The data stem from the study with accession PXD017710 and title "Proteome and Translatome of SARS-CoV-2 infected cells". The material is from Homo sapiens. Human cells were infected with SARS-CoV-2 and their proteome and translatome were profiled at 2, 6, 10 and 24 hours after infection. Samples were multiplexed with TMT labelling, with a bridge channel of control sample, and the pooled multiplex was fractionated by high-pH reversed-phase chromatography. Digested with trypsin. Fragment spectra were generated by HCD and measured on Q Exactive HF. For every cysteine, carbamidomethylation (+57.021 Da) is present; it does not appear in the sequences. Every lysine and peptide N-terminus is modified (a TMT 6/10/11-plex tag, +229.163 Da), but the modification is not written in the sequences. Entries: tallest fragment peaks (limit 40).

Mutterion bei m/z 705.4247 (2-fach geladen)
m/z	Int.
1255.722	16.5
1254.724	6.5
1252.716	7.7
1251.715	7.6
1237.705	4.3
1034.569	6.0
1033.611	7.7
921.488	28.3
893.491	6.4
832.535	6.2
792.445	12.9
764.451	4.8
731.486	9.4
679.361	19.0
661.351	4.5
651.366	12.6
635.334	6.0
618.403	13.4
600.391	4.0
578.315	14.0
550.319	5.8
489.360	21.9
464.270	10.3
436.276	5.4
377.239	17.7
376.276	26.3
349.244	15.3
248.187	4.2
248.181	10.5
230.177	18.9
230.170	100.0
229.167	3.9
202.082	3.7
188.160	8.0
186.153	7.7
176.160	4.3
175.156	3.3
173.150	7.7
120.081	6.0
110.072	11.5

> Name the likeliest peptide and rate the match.
FSNTLELK - high

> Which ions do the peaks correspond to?
230.17 = cleaved tag, 921.49 = b6, 376.28 = y1, 489.36 = y2, 679.36 = b4, 377.24 = b1, 349.24 = a1, 578.32 = b3, 618.40 = y3, 792.45 = b5, 651.37 = a4, 464.27 = b2, 731.49 = y4, 1033.61 = y7, 893.49 = a6, 832.54 = y5, 120.08 = imm(F), 1034.57 = b7, 550.32 = a3, 436.28 = a2, 764.45 = a5, 661.35 = b4-18, 600.39 = y3-18, 202.08 = internal-SN

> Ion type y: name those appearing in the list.
y1, y2, y3, y4, y5 and y7.

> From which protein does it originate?
Unconventional myosin-Ie (MYO1E, Q12965), residues 873 to 880.

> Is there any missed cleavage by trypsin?
Missed cleavages: none.